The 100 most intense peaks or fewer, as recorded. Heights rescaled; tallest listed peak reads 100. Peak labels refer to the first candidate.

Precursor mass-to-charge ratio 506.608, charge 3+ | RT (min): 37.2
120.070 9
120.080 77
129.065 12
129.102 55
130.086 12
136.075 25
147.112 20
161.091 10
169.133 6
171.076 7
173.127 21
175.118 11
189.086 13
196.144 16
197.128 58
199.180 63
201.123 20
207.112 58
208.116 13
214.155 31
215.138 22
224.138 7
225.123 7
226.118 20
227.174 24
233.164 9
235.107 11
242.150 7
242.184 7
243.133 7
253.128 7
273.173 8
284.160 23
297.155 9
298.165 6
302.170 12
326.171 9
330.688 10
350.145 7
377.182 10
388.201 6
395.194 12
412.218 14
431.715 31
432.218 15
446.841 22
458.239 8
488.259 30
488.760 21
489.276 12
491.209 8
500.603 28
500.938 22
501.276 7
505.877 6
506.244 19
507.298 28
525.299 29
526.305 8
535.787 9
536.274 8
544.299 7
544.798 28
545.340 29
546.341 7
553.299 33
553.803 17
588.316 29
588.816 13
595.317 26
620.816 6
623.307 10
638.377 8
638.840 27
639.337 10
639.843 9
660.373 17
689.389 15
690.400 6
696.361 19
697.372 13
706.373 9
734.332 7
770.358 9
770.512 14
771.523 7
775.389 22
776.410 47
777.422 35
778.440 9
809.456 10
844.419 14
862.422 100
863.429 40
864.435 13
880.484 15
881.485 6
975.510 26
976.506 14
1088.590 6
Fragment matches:
147.11 y1
545.34 y4
273.17 y4++
660.37 y5
330.69 y5++
775.39 y6
388.20 y6++
862.42 y7
431.72 y7++
975.51 y8
488.26 y8++
1088.59 y9
544.80 y9++
588.32 y10++
638.84 y11++
242.15 b2
129.10 y1-H2O
130.09 y1-NH3
242.18 y2-H2O
844.42 y7-H2O
535.79 y9-H2O++
224.14 b2-H2O
225.12 b2-NH3
326.17 b3-NH3
412.22 b4-H2O
525.30 b5-H2O
638.38 b6-H2O
620.82 b11-H2O++
214.16 a2
500.60 precursor-H2O+++
284.16 internal-ITS-H2O
302.17 internal-ITS
432.22 y7++ isotope
488.76 y8++ isotope
500.94 precursor-H2O+++ isotope
501.28 precursor-H2O+++ 2nd isotope
526.31 b5-H2O isotope
546.34 y4 isotope
588.82 y10++ isotope
639.34 y11++ isotope
639.84 y11++ 2nd isotope
863.43 y7 isotope
864.44 y7 2nd isotope
976.51 y8 isotope
Rank 1: QITSLLSDDERLK (prob. 0.90)
Monoisotopic mass: 1516.8097 Da
Matched intensity: 46%
Bond coverage: 9 of 12
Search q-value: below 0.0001
Protein: ENTH domain-containing protein (epn-1, Q9BI71)
Residues: 128-140
Protein's organism: Caenorhabditis elegans
Order not shown by the fragments: Q1-I2, E10-L12

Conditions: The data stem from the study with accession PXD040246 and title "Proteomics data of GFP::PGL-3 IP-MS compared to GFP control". The sample comes from Caenorhabditis elegans. The sample: material: embryos; treatment: heat stress (26 °C); extract: GFP-Trap immunoprecipitation. Enzyme used for proteolysis: trypsin. Note that the data were acquired on Orbitrap Exploris 480 with HCD fragmentation.